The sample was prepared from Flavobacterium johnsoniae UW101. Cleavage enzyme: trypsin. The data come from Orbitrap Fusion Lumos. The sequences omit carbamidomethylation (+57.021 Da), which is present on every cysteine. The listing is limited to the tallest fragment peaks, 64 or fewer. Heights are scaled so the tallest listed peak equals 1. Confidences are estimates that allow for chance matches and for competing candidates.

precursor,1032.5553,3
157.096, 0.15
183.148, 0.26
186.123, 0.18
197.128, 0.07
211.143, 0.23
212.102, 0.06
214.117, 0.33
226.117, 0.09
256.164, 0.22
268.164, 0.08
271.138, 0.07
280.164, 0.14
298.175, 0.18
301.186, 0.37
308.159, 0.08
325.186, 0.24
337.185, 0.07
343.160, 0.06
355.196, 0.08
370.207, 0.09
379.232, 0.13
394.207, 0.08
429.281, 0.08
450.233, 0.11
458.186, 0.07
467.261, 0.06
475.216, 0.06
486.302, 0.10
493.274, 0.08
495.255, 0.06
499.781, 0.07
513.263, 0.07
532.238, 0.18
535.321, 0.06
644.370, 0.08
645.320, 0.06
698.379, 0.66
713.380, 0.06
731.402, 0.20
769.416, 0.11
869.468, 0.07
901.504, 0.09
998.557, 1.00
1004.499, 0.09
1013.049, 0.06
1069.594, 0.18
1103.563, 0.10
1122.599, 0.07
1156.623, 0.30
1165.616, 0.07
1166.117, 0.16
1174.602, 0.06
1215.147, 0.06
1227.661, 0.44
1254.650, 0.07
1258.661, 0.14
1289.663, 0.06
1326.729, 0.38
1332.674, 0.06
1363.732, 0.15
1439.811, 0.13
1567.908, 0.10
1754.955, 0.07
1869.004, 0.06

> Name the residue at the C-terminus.
K, that is, lysine.

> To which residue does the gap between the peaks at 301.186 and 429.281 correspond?
It works out to 128.095, which fits lysine (K) (residue mass 128.095).

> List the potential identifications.
- GVVNPISVSFAGVDAN[Deamidated]KIVASAPGLSSAGKPGK | 85%

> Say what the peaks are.
b(2) = 157.10 | PI-CO internal = 183.15 | y(2)-H2O = 186.12 | PI internal = 211.14 | NP internal = 212.10 | VN internal = 214.12 | APG internal = 226.12 | b(3) = 256.16 | PGL internal = 268.16 | PIS-H2O internal = 280.16 | PIS internal = 298.18 | y(3) = 301.19 | NPI internal = 325.19 | AGVD internal = 343.16 | PGLS internal = 355.20 | b(4) = 370.21 | y(4) = 429.28 | b(5)-NH3 = 450.23 | b(5) = 467.26 | y(5) = 486.30 | y(11)²⁺ = 499.78 | PGLSSA internal = 513.26 | y(7) = 644.37 | y(8) = 731.40 | y(10) = 901.50 | y(11) = 998.56 | y(22)²⁺ = 1013.05 | y(12) = 1069.59 | y(13) = 1156.62 | y(25)²⁺ = 1165.62 | y(25)²⁺+i = 1166.12 | y(26)²⁺ = 1215.15 | b(13) = 1227.66 | y(27)²⁺ = 1258.66 | y(15) = 1326.73 | y(29)²⁺ = 1363.73 | y(16) = 1439.81 | y(17) = 1567.91 | b(19) = 1869.00

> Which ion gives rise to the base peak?
m/z 998.557 corresponds to y(11), i.e. the last 11 residues (PGLSSAGKPGK), charge 1+.